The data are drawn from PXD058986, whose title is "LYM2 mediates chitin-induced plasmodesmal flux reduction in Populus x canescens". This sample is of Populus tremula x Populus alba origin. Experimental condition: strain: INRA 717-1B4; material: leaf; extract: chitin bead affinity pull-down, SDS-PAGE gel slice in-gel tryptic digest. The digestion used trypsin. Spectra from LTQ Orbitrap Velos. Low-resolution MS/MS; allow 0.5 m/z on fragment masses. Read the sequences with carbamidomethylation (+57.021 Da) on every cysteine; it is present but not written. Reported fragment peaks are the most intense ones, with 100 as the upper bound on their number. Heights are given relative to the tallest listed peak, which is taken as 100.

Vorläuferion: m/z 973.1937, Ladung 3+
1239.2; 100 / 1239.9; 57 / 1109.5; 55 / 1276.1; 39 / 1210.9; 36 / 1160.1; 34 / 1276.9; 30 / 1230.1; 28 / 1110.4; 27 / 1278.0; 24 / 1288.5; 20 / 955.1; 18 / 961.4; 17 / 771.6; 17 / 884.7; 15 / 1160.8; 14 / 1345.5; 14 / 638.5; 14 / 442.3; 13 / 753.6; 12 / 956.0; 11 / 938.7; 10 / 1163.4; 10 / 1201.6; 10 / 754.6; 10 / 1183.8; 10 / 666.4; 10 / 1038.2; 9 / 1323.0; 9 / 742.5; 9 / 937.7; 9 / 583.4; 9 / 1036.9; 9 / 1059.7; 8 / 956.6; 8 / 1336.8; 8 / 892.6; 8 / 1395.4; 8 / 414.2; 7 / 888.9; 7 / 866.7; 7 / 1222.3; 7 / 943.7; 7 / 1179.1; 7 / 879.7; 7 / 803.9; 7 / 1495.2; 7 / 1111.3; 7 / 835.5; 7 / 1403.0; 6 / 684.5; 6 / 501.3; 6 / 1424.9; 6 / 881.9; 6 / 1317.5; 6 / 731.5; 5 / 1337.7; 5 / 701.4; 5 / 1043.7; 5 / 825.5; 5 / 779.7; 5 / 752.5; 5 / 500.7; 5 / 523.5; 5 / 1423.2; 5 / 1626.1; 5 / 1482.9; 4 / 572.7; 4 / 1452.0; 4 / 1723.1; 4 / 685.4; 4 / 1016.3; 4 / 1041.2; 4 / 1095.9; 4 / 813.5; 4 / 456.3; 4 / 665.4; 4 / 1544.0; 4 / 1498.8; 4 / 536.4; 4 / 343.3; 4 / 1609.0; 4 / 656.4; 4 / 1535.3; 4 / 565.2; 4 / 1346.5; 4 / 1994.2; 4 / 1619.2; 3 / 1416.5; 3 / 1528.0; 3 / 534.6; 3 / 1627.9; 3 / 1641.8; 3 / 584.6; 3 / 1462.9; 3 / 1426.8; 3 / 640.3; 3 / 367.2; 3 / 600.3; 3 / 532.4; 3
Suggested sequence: VENVGTTPASEILLAFPPSQADHLALVK (90%)
Formula: C132H213N33O41
Calculated mass: 2916.5597 Da
Mass error: -0.1 ppm
Explained intensity: 32%
Bonds covered: 10 of 27
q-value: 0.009
Neutral mass: 2916.559 Da
Annotated peaks:
- y21++, 1109.5
- y12, 1276.1
- y22++, 1160.1
- y12 13C, 1276.9
- y24-H2O++ or y24-NH3++, 1230.1
- y25++, 1288.5
- y11-H2O, 1160.8
- y26++, 1345.5
- y12++, 638.5
- b4, 442.3
- b10-H2O, 938.7
- y23-H2O++ or y23-NH3++, 1201.6
- b6-NH3, 583.4
- b10, 956.6
- y8, 866.7
- y15++, 803.9
- b14, 1424.9
- b7, 701.4
- b3, 343.3
- b6, 600.3